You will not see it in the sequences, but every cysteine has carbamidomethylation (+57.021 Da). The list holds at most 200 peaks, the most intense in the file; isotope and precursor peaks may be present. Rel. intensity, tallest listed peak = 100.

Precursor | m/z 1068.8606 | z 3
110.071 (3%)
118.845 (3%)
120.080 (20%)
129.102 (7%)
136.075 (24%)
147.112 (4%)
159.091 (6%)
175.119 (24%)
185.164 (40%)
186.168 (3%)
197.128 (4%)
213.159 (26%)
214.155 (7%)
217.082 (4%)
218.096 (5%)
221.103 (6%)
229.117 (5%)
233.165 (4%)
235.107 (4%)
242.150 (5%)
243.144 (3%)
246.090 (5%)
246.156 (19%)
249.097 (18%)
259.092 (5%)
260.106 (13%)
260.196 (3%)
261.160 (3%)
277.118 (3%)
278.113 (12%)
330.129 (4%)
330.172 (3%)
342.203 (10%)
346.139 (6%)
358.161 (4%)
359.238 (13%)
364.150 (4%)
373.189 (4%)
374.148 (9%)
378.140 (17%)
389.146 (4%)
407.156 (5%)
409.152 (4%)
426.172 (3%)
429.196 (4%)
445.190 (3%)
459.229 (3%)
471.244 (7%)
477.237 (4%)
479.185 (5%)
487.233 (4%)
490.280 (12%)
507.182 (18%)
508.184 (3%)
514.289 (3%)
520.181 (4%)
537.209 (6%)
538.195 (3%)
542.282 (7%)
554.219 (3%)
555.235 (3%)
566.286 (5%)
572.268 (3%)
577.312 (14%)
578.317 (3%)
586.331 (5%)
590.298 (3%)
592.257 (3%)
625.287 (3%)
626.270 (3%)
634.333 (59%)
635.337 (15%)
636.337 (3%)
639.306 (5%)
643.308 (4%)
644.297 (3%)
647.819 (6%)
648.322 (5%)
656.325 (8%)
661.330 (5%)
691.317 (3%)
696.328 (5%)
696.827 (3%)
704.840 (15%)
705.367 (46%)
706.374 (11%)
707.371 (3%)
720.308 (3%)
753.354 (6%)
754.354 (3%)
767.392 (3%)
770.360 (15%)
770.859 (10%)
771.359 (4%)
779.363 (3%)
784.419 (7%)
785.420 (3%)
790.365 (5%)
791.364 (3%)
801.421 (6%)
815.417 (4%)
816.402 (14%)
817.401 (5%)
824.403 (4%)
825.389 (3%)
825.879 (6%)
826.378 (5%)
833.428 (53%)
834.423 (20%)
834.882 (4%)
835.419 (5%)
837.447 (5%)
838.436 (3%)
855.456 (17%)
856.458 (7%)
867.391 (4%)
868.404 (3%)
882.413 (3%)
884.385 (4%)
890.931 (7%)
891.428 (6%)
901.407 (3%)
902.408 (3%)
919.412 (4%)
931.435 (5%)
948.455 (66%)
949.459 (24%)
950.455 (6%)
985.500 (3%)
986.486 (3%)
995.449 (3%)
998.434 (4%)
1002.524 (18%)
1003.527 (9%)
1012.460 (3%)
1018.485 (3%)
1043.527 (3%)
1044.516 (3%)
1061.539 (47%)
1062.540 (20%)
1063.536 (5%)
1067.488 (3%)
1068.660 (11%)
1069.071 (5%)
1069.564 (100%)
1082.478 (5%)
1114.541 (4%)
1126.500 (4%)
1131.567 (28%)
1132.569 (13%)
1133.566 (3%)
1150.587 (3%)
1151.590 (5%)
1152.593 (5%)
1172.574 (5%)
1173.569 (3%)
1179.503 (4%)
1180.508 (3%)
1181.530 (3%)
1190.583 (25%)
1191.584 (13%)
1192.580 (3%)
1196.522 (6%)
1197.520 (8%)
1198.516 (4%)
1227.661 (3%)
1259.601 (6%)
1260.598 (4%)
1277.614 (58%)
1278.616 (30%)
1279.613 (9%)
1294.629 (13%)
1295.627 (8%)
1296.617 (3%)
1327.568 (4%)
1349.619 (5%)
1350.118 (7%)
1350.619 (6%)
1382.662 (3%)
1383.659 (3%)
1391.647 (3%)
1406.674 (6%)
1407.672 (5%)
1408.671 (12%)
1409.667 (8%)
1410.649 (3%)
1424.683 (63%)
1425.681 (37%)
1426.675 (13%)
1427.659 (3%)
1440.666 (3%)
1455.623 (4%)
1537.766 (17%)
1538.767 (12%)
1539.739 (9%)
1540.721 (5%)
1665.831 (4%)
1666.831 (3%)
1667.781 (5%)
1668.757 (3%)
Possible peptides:
1. IVEEANKAFEYNMQIFSELDQAGSMLAR - very likely, 90%
Modified residues: none
Intensity explained: 75%
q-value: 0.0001
From protein: Heme oxygenase 2 (Hmox2, O70252)
Location: 218-245
Taxon: Mus musculus
Ion assignments:
120.08 → imm F
136.08 → imm Y
175.12 → y1
185.16 → a2
186.17 → a2 13C
213.16 → b2
214.16 → internal QI-CO
217.08 → internal SE
218.10 → internal NM-CO
229.12 → internal VE
233.17 → internal IF-CO
235.11 → internal FS
242.15 → internal QI
243.14 → internal NK
246.09 → internal NM
246.16 → y2
259.09 → internal EE
260.11 → internal MQ
261.16 → internal IF
277.12 → internal FE
278.11 → internal YN
330.13 → internal EEA
342.20 → b3
346.14 → internal FSE-H2O
358.16 → internal VEE
359.24 → y3
364.15 → internal FSE
373.19 → internal MQI
374.15 → internal NMQ
389.15 → internal EYN-H2O
407.16 → internal EYN
409.15 → internal YNM
429.20 → internal VEEA
445.19 → internal SELD
471.24 → b4
477.24 → internal IFSE
487.23 → internal NMQI
490.28 → y4
514.29 → a5
537.21 → internal YNMQ
538.20 → internal EYNM
542.28 → b5
566.29 → b10 2+
577.31 → y5
578.32 → y5 13C
634.33 → y6
635.34 → y6 13C
636.34 → y6 13C2
639.31 → y12 2+
647.82 → b11 2+
648.32 → b11 2+ 13C
656.33 → b6
696.33 → b12-NH3 2+
696.83 → b12-NH3 2+ 13C
704.84 → b12 2+
705.37 → y7
706.37 → y7 13C
707.37 → y7 13C2
767.39 → b7-NH3
770.36 → b13 2+
770.86 → b13 2+ 13C
771.36 → b13 2+ 13C2
784.42 → b7
785.42 → b7 13C
815.42 → y8-H2O
816.40 → y8-NH3
817.40 → y8-NH3 13C
824.40 → y15-H2O 2+
825.39 → b14-H2O 2+
825.88 → b14-NH3 2+
826.38 → b14-NH3 2+ 13C
833.43 → y8
837.45 → b8-H2O
838.44 → b8-NH3
855.46 → b8
856.46 → b8 13C
882.41 → b15-NH3 2+
890.93 → b15 2+
891.43 → b15 2+ 13C
931.44 → y9-NH3
948.46 → y9
949.46 → y9 13C
950.46 → y9 13C2
985.50 → b9-NH3
1002.52 → b9
1003.53 → b9 13C
1043.53 → y10-H2O
1044.52 → y10-NH3
1061.54 → y10
1062.54 → y10 13C
1063.54 → y10 13C2
1114.54 → b10-NH3
1131.57 → b10
1132.57 → b10 13C
1133.57 → b10 13C2
1172.57 → y11-H2O
1173.57 → y11-H2O 13C
1190.58 → y11
1191.58 → y11 13C
1192.58 → y11 13C2
1259.60 → y12-H2O
1260.60 → y12-H2O 13C
1277.61 → y12
1278.62 → y12 13C
1279.61 → y12 13C2
1294.63 → b11
1295.63 → b11 13C
1349.62 → b24-NH3 2+
1350.12 → b24-NH3 2+ 13C
1350.62 → b24-NH3 2+ 13C2
1391.65 → b12-NH3
1406.67 → y13-H2O
1407.67 → y13-H2O 13C
1408.67 → b12
1409.67 → b12 13C
1424.68 → y13
1425.68 → y13 13C
1426.68 → y13 13C2
1537.77 → y14
1538.77 → y14 13C
1665.83 → y15
1666.83 → y15 13C
1667.78 → b14

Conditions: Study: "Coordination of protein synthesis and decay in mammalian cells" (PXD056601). The sample was prepared from Mus musculus. Digested with trypsin. Tandem mass spectra were obtained on Orbitrap Exploris 480 by means of HCD fragmentation.